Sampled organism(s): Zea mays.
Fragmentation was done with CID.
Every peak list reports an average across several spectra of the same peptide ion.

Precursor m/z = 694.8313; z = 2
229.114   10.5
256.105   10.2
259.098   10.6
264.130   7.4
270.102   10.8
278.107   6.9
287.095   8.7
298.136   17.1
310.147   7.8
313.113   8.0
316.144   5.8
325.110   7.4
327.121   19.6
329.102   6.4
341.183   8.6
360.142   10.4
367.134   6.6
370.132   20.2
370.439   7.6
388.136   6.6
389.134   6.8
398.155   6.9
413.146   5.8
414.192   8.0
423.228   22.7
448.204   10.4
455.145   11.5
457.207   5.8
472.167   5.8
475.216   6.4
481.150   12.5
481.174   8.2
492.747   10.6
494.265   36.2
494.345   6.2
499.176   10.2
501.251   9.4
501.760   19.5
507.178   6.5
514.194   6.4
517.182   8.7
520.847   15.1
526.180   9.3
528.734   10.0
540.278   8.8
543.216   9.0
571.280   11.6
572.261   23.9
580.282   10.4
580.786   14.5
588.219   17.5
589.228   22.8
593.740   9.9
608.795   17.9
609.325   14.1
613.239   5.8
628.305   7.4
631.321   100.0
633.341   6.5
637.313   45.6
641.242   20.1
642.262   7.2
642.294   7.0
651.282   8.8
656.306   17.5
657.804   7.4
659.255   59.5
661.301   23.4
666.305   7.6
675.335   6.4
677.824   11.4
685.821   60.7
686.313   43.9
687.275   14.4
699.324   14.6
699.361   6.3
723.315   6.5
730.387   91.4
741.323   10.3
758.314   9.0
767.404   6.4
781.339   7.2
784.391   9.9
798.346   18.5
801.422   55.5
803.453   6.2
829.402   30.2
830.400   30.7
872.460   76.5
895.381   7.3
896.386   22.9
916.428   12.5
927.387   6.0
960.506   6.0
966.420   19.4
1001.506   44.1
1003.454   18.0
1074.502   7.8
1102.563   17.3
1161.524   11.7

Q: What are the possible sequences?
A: DGGGTEAAVHATFR
Chance of being right: 0.99
Lower-ranked matches: nothing close

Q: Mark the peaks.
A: a4 = 259.098, b4 = 287.095, internal HAT = 310.147, a5 = 360.142, b5-18 = 370.132, b5 = 388.136, y3 = 423.228, b10^2+ = 448.204, internal HATF = 457.207, y9-17^2+ = 492.747, y4 = 494.265, b6-18 = 499.176, y9^2+ = 501.251, b6 = 517.182, y11-18^2+ = 571.280, y11^2+ = 580.282, y11^2+ 13C = 580.786, b7 = 588.219, y12^2+ = 608.795, y13-18^2+ = 628.305, y5 = 631.321, y13^2+ = 637.313, b8-18 = 641.242, b8 = 659.255, precursor-18^2+ = 685.821, precursor-17^2+ = 686.313, y6 = 730.387, b9 = 758.314, y7-17 = 784.391, y7 = 801.422, y8 = 872.460, b10 = 895.381, b11 = 966.420, y9 = 1001.506, y10 = 1102.563

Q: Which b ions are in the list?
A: b4, b5, b6, b7, b8, b9, b10 and b11.

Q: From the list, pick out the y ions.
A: y3, y4, y5, y6, y7, y8, y9, y10, y11, y12 and y13.

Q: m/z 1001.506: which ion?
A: m/z 1001.506 corresponds to y9, i.e. the last 9 residues (EAAVHATFR), charge 1+.